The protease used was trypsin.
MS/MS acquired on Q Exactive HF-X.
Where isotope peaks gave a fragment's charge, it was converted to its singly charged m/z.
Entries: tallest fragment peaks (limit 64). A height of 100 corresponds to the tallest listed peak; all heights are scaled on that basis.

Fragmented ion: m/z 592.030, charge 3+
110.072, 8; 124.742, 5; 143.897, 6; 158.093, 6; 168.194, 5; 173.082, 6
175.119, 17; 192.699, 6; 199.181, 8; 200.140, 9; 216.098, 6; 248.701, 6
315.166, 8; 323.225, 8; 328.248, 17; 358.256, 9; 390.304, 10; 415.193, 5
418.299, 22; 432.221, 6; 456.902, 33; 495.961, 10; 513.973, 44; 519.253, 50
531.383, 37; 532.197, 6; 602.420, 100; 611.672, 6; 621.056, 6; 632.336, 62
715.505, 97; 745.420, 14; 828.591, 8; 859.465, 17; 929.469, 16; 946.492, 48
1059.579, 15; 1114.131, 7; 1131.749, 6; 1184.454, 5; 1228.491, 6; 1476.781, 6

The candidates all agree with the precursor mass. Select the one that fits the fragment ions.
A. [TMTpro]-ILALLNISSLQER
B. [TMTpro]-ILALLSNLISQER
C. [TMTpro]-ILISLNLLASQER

Which one? B, [TMTpro]-ILALLSNLISQER.

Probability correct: 99%
What each peak is: 175.12 [y1 +R], 432.22 [y3 +QE], 519.25 [y4 +S], 632.34 [y5 +I], 745.42 [y6 +L], 859.47 [y7 +N], 946.49 [y8 +S], 1059.58 [y9 +L], 418.30 [b1 +[TMTpro]-I], 531.38 [b2 +L], 602.42 [b3 +A], 715.51 [b4 +L], 828.59 [b5 +L], 158.09 [y1-NH3], 415.19 [y3-NH3], 929.47 [y8-NH3], 390.30 [a1], 216.10 [internal-SQ], 315.17 [internal-LSN]